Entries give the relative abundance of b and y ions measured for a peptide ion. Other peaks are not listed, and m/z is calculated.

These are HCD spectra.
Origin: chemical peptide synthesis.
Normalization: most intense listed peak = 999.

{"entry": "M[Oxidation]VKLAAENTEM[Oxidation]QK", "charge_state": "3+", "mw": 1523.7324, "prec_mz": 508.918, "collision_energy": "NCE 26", "peaks": [[147.113,163,"y1"],[247.111,193,"b2"],[275.171,118,"y2"],[280.167,107,"b5 2+"],[315.686,213,"b6 2+"],[326.652,185,"y5 2+"],[375.206,62,"b3"],[380.207,465,"b7 2+"],[383.674,125,"y6 2+"],[422.207,463,"y3"],[437.229,172,"b8 2+"],[448.195,50,"y7 2+"],[487.752,134,"b9 2+"],[551.249,910,"y4"],[559.327,567,"b5"],[625.791,44,"b11 2+"],[630.364,999,"b6"],[639.822,112,"y11 2+"],[652.297,953,"y5"],[759.407,721,"b7"],[766.340,931,"y6"],[873.450,229,"b8"],[895.383,135,"y7"]]}

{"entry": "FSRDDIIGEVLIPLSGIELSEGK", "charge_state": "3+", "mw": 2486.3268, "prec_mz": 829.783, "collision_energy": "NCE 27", "peaks": [[147.113,6,"y1"],[204.134,20,"y2"],[333.177,15,"y3"],[391.209,2,"b3"],[420.209,26,"y4"],[424.219,6,"b7 2+"],[452.730,6,"b8 2+"],[517.251,200,"b9 2+"],[533.293,32,"y5"],[565.309,441,"y11 2+"],[566.785,402,"b10 2+"],[621.263,16,"b5"],[621.851,62,"y12 2+"],[623.327,173,"b11 2+"],[662.336,38,"y6"],[679.869,22,"b12 2+"],[728.396,8,"b13 2+"],[734.347,29,"b6"],[775.420,20,"y7"],[820.959,6,"y16 2+"],[828.454,4,"b15 2+"],[832.441,107,"y8"],[847.431,65,"b7"],[904.452,19,"b8"],[919.473,148,"y9"],[1032.557,42,"y10"],[1033.495,194,"b9"],[1129.610,999,"y11"],[1132.563,262,"b10"],[1242.694,78,"y12"],[1245.647,262,"b11"],[1355.778,30,"y13"],[1358.731,176,"b12"],[1454.846,3,"y14"]]}

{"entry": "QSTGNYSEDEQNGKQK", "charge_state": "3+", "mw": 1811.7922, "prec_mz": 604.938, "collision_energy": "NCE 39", "peaks": [[147.113,540,"y1"],[216.098,297,"b2"],[275.171,290,"y2"],[403.266,187,"y3"],[460.288,778,"y4"],[473.733,222,"y8 2+"],[488.210,202,"b5"],[574.331,999,"y5"],[581.770,550,"y10 2+"],[663.302,393,"y11 2+"],[831.432,483,"y7"],[946.459,971,"y8"],[1075.501,625,"y9"],[1162.533,785,"y10"]]}

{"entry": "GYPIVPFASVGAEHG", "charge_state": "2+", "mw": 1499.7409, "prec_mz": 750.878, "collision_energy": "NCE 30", "peaks": [[213.098,55,"y2"],[221.092,31,"b2"],[318.145,241,"b3"],[342.141,29,"y3"],[431.229,150,"b4"],[470.199,118,"y5"],[486.233,99,"y10 2+"],[530.297,117,"b5"],[535.767,42,"y11 2+"],[569.268,35,"y6"],[640.835,73,"y13 2+"],[656.300,70,"y7"],[727.337,57,"y8"],[874.405,54,"y9"],[971.458,999,"y10"],[1070.526,145,"y11"],[1183.611,48,"y12"],[1280.663,28,"y13"]]}

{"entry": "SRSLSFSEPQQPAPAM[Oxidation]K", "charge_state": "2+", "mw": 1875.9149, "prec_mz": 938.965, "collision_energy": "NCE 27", "peaks": [[147.113,28,"y1"],[244.140,29,"b2"],[294.148,167,"y2"],[365.185,24,"y3"],[462.238,999,"y4"],[531.289,33,"b5"],[533.275,64,"y5"],[624.304,70,"b11 2+"],[630.328,749,"y6"],[672.831,19,"b12 2+"],[678.357,90,"b6"],[708.349,34,"b13 2+"],[758.387,33,"y7"],[765.389,95,"b7"],[792.394,32,"b15 2+"],[865.912,76,"b16 2+"],[894.432,871,"b8"],[895.449,211,"y16 2+"],[983.498,538,"y9"],[991.484,21,"b9"],[1112.541,43,"y10"],[1119.543,176,"b10"],[1199.573,59,"y11"],[1247.601,866,"b11"],[1344.654,31,"b12"],[1346.641,25,"y12"],[1415.691,955,"b13"],[1433.673,43,"y13"],[1583.781,79,"b15"],[1633.789,27,"y15"]]}

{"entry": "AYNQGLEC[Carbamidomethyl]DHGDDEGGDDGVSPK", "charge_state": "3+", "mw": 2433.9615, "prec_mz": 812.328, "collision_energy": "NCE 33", "peaks": [[147.113,189,"y1"],[235.108,411,"b2"],[244.166,999,"y2"],[331.198,723,"y3"],[349.151,180,"b3"],[477.209,72,"b4"],[487.287,452,"y5"],[602.314,229,"y6"],[647.315,111,"b6"],[692.784,189,"y14 2+"],[750.298,100,"y15 2+"],[774.363,76,"y8"],[830.313,293,"y16 2+"],[831.384,355,"y9"],[894.834,241,"y17 2+"],[951.376,132,"y18 2+"],[960.427,170,"y10"],[979.887,681,"y19 2+"],[1043.916,61,"y20 2+"],[1075.454,156,"y11"],[1100.938,169,"y21 2+"],[1188.474,92,"b10"],[1190.481,103,"y12"],[1247.502,284,"y13"],[1384.561,81,"y14"]]}

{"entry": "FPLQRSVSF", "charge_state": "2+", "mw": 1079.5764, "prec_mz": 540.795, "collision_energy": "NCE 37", "peaks": [[166.086,322,"y1"],[245.128,124,"b2"],[253.118,252,"y2"],[321.690,8,"b5 2+"],[358.213,9,"b3"],[365.206,28,"b6 2+"],[414.740,10,"b7 2+"],[458.256,29,"b8 2+"],[467.261,211,"y8 2+"],[486.271,10,"b4"],[595.320,127,"y5"],[642.372,26,"b5"],[723.378,594,"y6"],[729.404,62,"b6"],[828.473,48,"b7"],[836.462,999,"y7"],[915.505,50,"b8"],[933.515,539,"y8"]]}

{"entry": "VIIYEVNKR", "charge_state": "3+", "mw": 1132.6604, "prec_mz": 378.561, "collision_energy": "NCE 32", "peaks": [[175.119,518,"y1"],[213.160,119,"b2"],[258.666,21,"y4 2+"],[303.214,85,"y2"],[323.188,48,"y5 2+"],[404.719,283,"y6 2+"],[417.257,184,"y3"],[461.261,87,"y7 2+"],[516.325,520,"y4"],[645.368,928,"y5"],[808.431,999,"y6"],[831.461,8,"b7"],[921.515,58,"y7"]]}

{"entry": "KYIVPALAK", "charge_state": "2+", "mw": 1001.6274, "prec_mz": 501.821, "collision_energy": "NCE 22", "peaks": [[147.113,86,"y1"],[218.150,71,"y2"],[292.166,196,"b2"],[331.234,22,"y3"],[336.708,6,"b6 2+"],[393.250,12,"b7 2+"],[402.271,5,"y4"],[405.250,79,"b3"],[428.768,9,"b8 2+"],[437.773,35,"y8 2+"],[499.324,352,"y5"],[504.318,107,"b4"],[598.392,232,"y6"],[672.408,29,"b6"],[711.476,641,"y7"],[785.492,67,"b7"],[856.529,98,"b8"],[874.540,999,"y8"]]}

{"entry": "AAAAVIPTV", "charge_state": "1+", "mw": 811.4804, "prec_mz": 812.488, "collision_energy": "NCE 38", "peaks": [[118.086,3,"y1"],[143.081,102,"b2"],[214.119,550,"b3"],[219.134,112,"y2"],[285.156,999,"b4"],[316.187,232,"y3"],[384.224,204,"b5"],[429.271,29,"y4"],[497.308,3,"b6"]]}